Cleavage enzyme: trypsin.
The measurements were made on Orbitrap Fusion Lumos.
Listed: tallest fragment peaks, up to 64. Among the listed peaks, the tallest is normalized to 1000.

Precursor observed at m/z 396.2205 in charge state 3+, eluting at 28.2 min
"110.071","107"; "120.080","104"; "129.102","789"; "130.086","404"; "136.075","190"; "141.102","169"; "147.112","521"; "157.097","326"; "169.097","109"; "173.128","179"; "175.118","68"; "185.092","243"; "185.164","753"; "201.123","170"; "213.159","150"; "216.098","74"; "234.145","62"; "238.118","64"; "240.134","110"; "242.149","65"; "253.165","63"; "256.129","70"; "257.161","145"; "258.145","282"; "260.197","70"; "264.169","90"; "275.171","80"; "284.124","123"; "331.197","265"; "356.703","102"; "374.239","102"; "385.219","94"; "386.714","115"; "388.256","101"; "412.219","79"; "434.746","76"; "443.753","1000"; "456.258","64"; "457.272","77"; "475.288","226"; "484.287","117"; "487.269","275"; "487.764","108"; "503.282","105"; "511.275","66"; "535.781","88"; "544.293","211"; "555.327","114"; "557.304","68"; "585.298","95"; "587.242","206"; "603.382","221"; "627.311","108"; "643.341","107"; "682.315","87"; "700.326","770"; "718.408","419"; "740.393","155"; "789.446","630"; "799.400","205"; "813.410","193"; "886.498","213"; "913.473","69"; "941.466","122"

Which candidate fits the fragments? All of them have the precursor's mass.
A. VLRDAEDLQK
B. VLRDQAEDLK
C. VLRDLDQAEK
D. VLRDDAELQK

Choice A (VLRDAEDLQK). Matches among the b and y ions: 9 for A, 5 for B, 6 for C and 7 for D.

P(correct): 0.99
Fragment assignments: 129.10 y1-18, 130.09 y1-17, 147.11 y1, 185.16 a2, 213.16 b2, 257.16 y2-18, 258.15 y2-17, 275.17 y2, 385.22 internal LRD, 388.26 y3, 456.26 internal LRDA, 484.29 b4, 503.28 y4, 535.78 y9-17^2, 544.29 y9^2, 555.33 b5, 799.40 b7
Probable co-eluting peptide: VLSPADKTNIK, charge 3, m/z 395.90; its peaks: 260.20 y2, 374.24 y3, 475.29 y4, 603.38 y5, 718.41 y6, 789.45 y7, 886.50 y8